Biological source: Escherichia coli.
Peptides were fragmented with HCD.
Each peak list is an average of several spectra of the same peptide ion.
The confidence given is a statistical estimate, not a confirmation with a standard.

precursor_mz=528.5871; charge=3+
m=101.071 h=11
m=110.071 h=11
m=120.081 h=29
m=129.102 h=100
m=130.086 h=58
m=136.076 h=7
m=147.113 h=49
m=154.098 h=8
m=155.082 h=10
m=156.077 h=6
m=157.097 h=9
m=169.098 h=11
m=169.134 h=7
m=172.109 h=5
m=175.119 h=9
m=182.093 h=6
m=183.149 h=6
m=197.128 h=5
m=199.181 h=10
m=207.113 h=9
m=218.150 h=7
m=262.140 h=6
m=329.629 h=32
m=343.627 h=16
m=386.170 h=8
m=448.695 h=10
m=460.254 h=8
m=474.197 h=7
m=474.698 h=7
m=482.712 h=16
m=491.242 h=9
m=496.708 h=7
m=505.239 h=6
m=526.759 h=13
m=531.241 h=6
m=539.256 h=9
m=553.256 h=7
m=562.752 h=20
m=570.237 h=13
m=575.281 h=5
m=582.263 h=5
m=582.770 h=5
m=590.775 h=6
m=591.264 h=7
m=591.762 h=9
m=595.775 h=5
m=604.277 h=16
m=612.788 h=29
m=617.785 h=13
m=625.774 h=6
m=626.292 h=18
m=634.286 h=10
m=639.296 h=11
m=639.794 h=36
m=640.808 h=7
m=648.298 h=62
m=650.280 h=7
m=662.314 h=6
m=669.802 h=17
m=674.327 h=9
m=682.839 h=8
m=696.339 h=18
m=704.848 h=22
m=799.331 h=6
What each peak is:
y1: 147.113
y2: 218.150
y5: 460.254
y6: 575.281
b2: 157.097
b7: 799.331
y1-NH3: 130.086
y12-NH3²⁺: 662.314
a2: 129.102
immonium Q: 101.071
immonium F: 120.081
Candidate: GVSFQELPIDGNAAK with a potassium ion in place of a proton (+37.956 Da); the site is not settled
ID confidence: fairly confident, 90%
From protein: Glutaredoxin 3 (grxC, P0AC62)
Species: Escherichia coli